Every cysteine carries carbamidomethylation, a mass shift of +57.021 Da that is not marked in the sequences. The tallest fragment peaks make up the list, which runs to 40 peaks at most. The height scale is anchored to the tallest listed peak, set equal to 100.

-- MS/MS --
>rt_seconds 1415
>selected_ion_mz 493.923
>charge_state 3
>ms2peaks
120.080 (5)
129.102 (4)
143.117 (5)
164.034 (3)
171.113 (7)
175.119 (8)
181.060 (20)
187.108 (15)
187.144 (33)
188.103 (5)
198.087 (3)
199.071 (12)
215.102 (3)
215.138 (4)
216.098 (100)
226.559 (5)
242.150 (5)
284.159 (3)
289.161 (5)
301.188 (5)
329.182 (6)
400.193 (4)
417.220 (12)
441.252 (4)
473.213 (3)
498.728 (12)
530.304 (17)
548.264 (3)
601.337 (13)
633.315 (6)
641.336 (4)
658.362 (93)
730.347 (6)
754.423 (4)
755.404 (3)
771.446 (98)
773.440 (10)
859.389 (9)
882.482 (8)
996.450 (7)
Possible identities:
#1 TIAVVHEEGPTNGR (prob. 0.90)
Monoisotopic mass: 1478.7478 Da | Share of listed intensity explained: 15% | Backbone bonds with an ion: 6 of 13 | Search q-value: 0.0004 | From protein: O-antigen polysaccharide polymerase Wzy (Ferpe_0108, H9U9S7) | Position in protein: 333-346 | Organism: Fervidobacterium pennivorans
Matched peaks: 187.144 [a(2)] | 498.728 [y(9)++] | 859.389 [y(8)] | 175.119 [y(1)] | 996.450 [y(9)] | 730.347 [y(7)] | 633.315 [y(12)++] | 215.138 [b(2)] | 548.264 [y(10)++]
Probably co-isolated: SQLGAIQNR [z=2] - 216.098 [b(2)] | 289.161 [y(2)] | 329.182 [b(3)] | 417.220 [y(3)] | 530.304 [y(4)] | 601.337 [y(5)] | 658.362 [y(6)] | 771.446 [y(7)]

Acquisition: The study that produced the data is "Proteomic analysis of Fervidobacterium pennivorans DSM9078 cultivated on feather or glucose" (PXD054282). The specimen is from Fervidobacterium pennivorans DSM 9078. Digest: trypsin. Spectrometer: Orbitrap Exploris 480.